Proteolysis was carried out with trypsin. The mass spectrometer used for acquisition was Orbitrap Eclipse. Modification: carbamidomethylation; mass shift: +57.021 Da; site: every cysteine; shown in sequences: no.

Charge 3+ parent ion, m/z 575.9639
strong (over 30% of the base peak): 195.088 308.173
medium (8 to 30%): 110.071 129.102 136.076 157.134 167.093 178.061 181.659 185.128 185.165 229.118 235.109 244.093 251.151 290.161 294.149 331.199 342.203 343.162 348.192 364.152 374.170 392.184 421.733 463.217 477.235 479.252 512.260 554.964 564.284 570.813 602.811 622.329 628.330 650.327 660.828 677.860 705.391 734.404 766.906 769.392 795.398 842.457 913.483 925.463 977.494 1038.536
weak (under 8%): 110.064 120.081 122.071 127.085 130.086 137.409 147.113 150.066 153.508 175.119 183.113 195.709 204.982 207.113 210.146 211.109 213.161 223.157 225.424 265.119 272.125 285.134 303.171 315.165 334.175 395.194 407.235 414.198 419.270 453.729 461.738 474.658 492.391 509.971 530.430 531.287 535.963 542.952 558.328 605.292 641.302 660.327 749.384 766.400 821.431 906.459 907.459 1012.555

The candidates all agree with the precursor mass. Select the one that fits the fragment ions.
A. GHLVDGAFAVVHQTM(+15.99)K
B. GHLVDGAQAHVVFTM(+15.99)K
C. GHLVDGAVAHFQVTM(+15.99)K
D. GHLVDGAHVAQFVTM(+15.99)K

C - GHLVDGAVAHFQVTM(+15.99)K.

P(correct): 0.99
Annotated peaks:
mz,ion
195.088,b2
308.173,b3
110.071,imm(H)
167.093,a2
129.102,y1-H2O
705.391,y6-CH4SO
769.392,y6
650.327,b7
842.457,y7-CH4SO
977.494,y8
622.329,y5
244.093,internal-DGA
570.813,y11-CH4SO^2
479.252,b10^2
734.404,y14-CH4SO^2
512.260,internal-HFQV
294.149,y2
331.199,y3-CH4SO
660.828,y12^2 13C
628.330,y12-CH4SO^2
602.811,y11^2
343.162,internal-VDGA
421.733,y7-CH4SO^2
477.235,y4-NH3
290.161,b3-H2O
766.906,y14^2 13C
907.459,y7 13C
906.459,y7
120.081,imm(F)
395.194,y3
660.327,y12^2
1012.555,y9-CH4SO
766.400,y14^2
453.729,y7^2
272.125,internal-VDG
605.292,y5-NH3
407.235,b4
147.113,y1
130.086,y1-NH3
558.328,y5-CH4SO